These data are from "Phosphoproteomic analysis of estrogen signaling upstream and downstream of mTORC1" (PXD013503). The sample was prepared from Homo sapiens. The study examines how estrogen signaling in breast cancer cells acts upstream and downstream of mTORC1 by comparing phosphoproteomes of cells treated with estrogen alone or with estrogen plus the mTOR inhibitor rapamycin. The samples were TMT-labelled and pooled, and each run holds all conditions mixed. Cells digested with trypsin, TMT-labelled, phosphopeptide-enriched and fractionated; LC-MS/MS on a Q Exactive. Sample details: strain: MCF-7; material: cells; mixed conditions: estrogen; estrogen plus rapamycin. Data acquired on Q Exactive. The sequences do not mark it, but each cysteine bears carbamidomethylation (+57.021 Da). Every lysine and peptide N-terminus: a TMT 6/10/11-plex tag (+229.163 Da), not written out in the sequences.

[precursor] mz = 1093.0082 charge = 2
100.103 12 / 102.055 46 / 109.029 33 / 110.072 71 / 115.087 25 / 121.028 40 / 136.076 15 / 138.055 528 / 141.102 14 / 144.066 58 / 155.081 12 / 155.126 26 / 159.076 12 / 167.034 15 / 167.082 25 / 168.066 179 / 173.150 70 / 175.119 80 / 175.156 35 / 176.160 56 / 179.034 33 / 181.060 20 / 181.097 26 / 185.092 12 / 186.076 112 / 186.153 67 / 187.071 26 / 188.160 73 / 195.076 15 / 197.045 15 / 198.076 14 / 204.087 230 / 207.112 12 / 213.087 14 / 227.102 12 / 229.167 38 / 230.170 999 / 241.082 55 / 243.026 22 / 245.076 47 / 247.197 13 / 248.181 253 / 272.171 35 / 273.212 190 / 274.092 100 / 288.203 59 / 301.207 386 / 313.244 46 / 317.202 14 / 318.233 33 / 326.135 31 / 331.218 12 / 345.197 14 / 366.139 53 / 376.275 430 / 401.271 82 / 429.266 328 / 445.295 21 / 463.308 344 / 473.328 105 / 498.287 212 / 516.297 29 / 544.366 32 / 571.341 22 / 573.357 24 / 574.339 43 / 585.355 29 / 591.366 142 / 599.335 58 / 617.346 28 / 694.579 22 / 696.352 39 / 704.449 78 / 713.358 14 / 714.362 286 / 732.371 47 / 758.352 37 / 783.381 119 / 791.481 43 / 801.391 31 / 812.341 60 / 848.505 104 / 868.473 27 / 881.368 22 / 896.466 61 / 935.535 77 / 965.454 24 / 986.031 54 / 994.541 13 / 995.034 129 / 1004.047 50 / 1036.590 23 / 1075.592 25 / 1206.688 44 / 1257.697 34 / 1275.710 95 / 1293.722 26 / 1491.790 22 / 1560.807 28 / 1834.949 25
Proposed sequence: AQS(+79.97)TDS(+79.97)LGTSGSLQSK (confidence 70%) / AQST(+79.97)DS(+79.97)LGTSGSLQSK (confidence 25%)
Organism: Homo sapiens
Interpreted peaks (first sequence):
whole tag	230.170
y1	376.275
b1	301.207
y2	463.308
b2	429.266
b5-H3PO4	714.362
b3-H3PO4	498.287
a1	273.212
y3	591.366
y6	848.505
y11-H3PO4	1275.710
a2	401.271
y4	704.449
y7	935.535
b5	812.341
b4-H3PO4	599.335
y10	1206.688
y3-NH3	574.339
y5	791.481
y9-H2O	1075.592
y3-H2O	573.357
y8	1036.590
y13-H3PO4	1491.790
b6-H3PO4	881.368
y2-H2O	445.295